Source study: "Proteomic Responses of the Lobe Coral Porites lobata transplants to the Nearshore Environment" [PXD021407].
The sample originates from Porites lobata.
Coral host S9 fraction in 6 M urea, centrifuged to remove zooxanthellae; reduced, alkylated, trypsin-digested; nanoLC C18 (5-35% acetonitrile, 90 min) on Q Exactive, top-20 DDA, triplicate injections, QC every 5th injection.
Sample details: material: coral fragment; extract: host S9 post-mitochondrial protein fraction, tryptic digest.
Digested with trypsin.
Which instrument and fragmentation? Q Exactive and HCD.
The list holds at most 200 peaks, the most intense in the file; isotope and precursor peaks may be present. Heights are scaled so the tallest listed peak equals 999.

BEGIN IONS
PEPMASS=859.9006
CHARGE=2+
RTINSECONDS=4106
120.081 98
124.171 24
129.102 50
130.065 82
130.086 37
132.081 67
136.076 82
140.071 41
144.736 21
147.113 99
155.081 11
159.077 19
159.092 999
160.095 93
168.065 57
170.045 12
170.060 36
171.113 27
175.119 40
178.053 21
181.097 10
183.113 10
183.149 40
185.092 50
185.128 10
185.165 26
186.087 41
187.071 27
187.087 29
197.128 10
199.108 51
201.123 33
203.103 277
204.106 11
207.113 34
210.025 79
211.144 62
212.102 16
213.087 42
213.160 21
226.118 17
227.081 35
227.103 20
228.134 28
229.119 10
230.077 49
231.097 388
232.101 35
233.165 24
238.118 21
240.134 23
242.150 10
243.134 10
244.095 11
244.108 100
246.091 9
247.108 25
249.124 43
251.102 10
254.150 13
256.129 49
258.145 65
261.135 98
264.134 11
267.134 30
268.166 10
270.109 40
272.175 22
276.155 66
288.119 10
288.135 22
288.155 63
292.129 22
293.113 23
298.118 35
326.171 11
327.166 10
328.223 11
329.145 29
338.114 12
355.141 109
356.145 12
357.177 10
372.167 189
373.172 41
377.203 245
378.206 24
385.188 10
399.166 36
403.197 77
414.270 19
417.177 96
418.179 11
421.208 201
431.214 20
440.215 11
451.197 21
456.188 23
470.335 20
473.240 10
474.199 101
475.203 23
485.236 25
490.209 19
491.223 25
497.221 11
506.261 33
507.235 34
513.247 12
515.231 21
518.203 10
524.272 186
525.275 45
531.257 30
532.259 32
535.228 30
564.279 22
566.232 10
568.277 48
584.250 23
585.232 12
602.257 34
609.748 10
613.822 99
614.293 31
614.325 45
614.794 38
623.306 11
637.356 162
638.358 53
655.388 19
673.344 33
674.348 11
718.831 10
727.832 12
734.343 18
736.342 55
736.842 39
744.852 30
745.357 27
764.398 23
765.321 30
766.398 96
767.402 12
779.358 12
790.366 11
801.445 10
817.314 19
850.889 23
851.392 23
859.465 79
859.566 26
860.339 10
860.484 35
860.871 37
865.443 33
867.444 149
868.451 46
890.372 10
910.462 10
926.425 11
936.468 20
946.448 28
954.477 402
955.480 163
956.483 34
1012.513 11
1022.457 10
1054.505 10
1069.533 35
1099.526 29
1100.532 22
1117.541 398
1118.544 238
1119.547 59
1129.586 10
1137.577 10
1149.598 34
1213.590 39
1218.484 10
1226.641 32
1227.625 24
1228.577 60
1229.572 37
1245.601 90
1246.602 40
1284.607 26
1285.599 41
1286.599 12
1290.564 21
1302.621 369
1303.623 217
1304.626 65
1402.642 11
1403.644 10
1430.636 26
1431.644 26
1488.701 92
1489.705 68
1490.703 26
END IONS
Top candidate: TEWGQYSTELFTEK 99%
Modifications: none | Precursor mass error: +1.8 ppm | Explained intensity: 67% | Precursor neutral mass: 1717.787 Da | Stretches of unproven order: T1-E2
Assigned peaks: y1 (147.113) | y2 (276.155) | y3 (377.203) | y4 (524.272) | y5 (637.356) | y6 (766.398) | y7 (867.444) | y8 (954.477) | y9 (1117.541) | y10 (1245.601) | y10++ (623.306) | y11 (1302.621) | y12 (1488.701) | y12++ (744.852) | b2 (231.097) | b3 (417.177) | b4 (474.199) | b5 (602.257) | b6 (765.321) | y1-H2O (129.102) | y1-NH3 (130.086) | y2-H2O (258.145) | y4-H2O (506.261) | y8-H2O (936.468) | y9-H2O (1099.526) | y10-NH3 (1228.577) | y10-H2O++ (614.293) | y10-NH3++ (614.794) | y11-H2O (1284.607) | y11-NH3 (1285.599) | y12-NH3++ (736.342) | b2-H2O (213.087) | b3-H2O (399.166) | b4-H2O (456.188) | b5-H2O (584.250) | b5-NH3 (585.232) | a2 (203.103) | prec-H2O++ (850.889) | internal-GQ (186.087) | internal-EL (243.134) | internal-WG (244.108) | internal-FT (249.124) | internal-YS (251.102) | internal-QY-CO (264.134) | internal-QY (292.129) | internal-WGQ (372.167) | internal-STEL (431.214) | internal-WGQY (535.228) | immonium F (120.081) | immonium Y (136.076) | immonium W (159.092) | immonium W M+1 (160.095) | a2 M+1 (204.106) | b2 M+1 (232.101) | internal-WGQ M+1 (373.172) | y3 M+1 (378.206) | b3 M+1 (418.179) | b4 M+1 (475.203) | y4 M+1 (525.275) | y5 M+1 (638.358) | y12-NH3++ M+1 (736.842) | y12++ M+1 (745.357) | y6 M+1 (767.402) | prec-H2O++ M+1 (851.392) | y7 M+1 (868.451) | y8 M+1 (955.480) | y8 M+2 (956.483) | y9-H2O M+1 (1100.532) | y9 M+1 (1118.544) | y9 M+2 (1119.547) | y10-NH3 M+1 (1229.572) | y10 M+1 (1246.602) | y11-NH3 M+1 (1286.599) | y11 M+1 (1303.623) | y11 M+2 (1304.626) | y12 M+1 (1489.705) | y12 M+2 (1490.703)